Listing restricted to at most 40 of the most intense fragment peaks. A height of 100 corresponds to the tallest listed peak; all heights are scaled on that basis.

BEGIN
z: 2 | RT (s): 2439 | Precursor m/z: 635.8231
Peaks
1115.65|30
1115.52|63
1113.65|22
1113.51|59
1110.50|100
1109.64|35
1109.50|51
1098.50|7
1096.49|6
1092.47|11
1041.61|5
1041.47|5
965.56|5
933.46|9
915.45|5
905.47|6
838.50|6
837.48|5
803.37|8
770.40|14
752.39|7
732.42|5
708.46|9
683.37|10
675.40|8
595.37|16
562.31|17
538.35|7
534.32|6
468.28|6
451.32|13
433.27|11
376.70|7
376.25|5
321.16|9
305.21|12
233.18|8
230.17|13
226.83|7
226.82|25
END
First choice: [TMTpro]-YSQSYYR
Probability: 90%
Calculated mass: 1269.6314 Da
Precursor mass error: +0.2 ppm
Bond coverage: 4 of 6
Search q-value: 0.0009
From protein: Penicillin-binding protein (Bd0141, Q6MRE6)
Residues: 194-200
Precursor neutral mass: 1269.632 Da
Order not fixed by the main ion series: S2-Q3, Y6-R7
Matched peaks:
- intact tag, 305.21
- y2-NH3, 321.16
- b1, 468.28
- b3, 683.37
- b4-H2O, 752.39
- b4, 770.40
- y6, 803.37
- a5, 905.47
- b5-H2O, 915.45
- b5, 933.46

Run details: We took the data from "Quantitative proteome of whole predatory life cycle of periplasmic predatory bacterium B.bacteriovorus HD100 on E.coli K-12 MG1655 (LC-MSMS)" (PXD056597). The sample originates from Bdellovibrio bacteriovorus HD100. Experimental condition: strain: HD100 and K-12 MG1655; material: cell pellet; genotype: wild type; medium: Ca/HEPES buffer. The proteins underwent trypsin digestion. Analysis was carried out on Orbitrap Fusion Lumos.